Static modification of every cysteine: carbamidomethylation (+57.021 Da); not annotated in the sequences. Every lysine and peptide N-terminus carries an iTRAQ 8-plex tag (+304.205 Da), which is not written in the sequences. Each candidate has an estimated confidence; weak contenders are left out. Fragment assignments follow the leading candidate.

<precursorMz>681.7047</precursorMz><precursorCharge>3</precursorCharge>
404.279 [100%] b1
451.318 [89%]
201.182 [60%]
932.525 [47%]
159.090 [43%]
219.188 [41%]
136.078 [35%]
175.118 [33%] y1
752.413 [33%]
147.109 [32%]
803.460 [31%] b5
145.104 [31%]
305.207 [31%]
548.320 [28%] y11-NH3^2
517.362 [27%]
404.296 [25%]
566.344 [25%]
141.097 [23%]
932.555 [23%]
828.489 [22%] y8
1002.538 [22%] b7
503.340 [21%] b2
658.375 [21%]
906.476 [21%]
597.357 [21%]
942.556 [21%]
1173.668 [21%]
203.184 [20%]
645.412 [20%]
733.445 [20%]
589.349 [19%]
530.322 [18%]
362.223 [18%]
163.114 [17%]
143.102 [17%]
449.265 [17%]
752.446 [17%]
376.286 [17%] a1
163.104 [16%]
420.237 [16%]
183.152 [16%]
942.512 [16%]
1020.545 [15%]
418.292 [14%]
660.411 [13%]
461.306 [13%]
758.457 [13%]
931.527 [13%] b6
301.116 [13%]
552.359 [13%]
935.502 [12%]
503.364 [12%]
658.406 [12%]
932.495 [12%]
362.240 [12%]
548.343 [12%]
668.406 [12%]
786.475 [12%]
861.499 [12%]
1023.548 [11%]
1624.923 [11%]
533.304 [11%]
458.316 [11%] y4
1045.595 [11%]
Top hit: VVGQDQAVNAVAEAVLR
Estimated confidence: 98%
Alternatives: n/a
Mods: only the fixed ones
Formula: C81[13C]7H151N26[15N]O28
Share of listed intensity explained: 20%
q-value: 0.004
Measured neutral mass: 2042.092 Da

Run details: Species of origin: Arachis hypogaea. Sample conditions: run type: fraction series; material: shell; extract: high-pH reversed-phase peptide fraction; itraq channels: mixed treatment conditions. Protease for the digest: trypsin. Acquired on TripleTOF 5600.